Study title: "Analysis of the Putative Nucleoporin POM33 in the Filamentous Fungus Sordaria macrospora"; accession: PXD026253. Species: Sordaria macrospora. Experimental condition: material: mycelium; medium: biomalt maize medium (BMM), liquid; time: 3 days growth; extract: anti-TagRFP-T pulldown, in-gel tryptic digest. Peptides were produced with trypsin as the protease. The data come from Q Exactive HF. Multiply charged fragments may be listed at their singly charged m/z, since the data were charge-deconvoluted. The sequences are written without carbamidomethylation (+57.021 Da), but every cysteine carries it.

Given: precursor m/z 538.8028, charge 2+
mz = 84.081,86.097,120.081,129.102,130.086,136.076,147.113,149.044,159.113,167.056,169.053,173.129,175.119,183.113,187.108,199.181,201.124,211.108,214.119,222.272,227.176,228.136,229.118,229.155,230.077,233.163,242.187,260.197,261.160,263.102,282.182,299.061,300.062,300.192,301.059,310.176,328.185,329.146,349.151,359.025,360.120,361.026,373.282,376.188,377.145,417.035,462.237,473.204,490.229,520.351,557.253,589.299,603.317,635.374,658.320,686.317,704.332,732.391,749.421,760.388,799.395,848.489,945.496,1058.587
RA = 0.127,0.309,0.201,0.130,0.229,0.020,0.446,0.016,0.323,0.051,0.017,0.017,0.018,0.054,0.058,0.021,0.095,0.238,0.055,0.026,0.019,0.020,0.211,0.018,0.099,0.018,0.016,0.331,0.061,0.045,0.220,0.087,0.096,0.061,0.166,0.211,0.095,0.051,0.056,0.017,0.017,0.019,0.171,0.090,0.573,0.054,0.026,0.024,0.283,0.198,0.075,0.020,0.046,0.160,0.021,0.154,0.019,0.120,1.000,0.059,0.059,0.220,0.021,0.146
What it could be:
  [Formyl]-LSVNDFLIK 0.65
  LS[Formyl]VNDFLIK 0.25
Protein: Acetyltransferase component of pyruvate dehydrogenase complex (SMACR_09047, A0A8S8ZK53) | Organism: Sordaria macrospora
What each peak is (top candidate):
- 84.081: K-17 immonium
- 86.097: L/I immonium
- 120.081: F immonium
- 129.102: y1-18
- 130.086: y1-17
- 147.113: y1
- 159.113: internal SV-28
- 187.108: internal SV
- 199.181: internal LI-28
- 201.124: a2
- 211.108: b2-18
- 214.119: internal VN
- 227.176: internal LI
- 229.118: b2
- 230.077: internal ND
- 233.163: internal FL-28
- 242.187: y2-18
- 260.197: y2
- 261.160: internal FL
- 263.102: internal DF
- 300.192: a3
- 310.176: b3-18
- 328.185: b3
- 329.146: internal VND
- 373.282: y3
- 376.188: internal DFL
- 377.145: internal NDF
- 490.229: internal NDFL
- 520.351: y4
- 557.253: b5
- 635.374: y5
- 686.317: b6-18
- 704.332: b6
- 732.391: y6-17
- 749.421: y6
- 799.395: b7-18
- 848.489: y7